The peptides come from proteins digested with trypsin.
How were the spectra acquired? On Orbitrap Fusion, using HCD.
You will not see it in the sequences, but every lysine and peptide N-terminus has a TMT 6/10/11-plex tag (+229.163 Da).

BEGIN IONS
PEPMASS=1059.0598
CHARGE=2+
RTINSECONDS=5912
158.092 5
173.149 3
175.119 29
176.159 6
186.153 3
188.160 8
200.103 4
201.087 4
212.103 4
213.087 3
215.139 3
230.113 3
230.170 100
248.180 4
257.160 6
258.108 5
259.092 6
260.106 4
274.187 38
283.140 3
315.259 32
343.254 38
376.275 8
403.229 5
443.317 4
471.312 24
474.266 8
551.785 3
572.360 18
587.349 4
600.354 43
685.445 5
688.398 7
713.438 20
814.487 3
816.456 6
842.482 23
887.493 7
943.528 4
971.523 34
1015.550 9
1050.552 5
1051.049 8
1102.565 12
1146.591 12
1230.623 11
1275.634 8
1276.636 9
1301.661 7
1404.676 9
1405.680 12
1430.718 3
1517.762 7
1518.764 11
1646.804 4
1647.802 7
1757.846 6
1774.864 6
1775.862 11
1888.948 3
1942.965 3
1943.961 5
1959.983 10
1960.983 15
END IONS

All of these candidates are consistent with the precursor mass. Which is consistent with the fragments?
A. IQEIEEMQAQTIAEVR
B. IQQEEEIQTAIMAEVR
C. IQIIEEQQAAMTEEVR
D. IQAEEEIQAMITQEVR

IQEIEEMQAQTIAEVR, choice A. Count of matched b and y ions: 24 for A, 10 for B, 8 for C and 8 for D.

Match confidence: near certain
Peaks accounted for: 175.119 y1, 274.187 y2, 403.229 y3, 474.266 y4, 587.349 y5, 688.398 y6, 816.456 y7, 887.493 y8, 1015.550 y9, 1146.591 y10, 1275.634 y11, 1404.676 y12, 1517.762 y13, 1646.804 y14, 1774.864 y15, 343.254 b1, 471.312 b2, 600.354 b3, 713.438 b4, 842.482 b5, 971.523 b6, 1102.565 b7, 1230.623 b8, 1301.661 b9, 158.092 y1-NH3, 257.160 y2-NH3, 1757.846 y15-NH3, 315.259 a1, 443.317 a2, 572.360 a3, 685.445 a4, 814.487 a5, 943.528 a6, 1050.552 precursor-NH3++, 200.103 int. QA, 201.087 int. AE, 212.103 int. QT-H2O, 215.139 int. TI, 230.113 int. QT, 258.108 int. QE, 259.092 int. EE, 260.106 int. MQ, 230.170 cleaved tag, 1051.049 precursor-NH3++ M+1, 1276.636 y11 M+1, 1405.680 y12 M+1, 1518.764 y13 M+1, 1647.802 y14 M+1, 1775.862 y15 M+1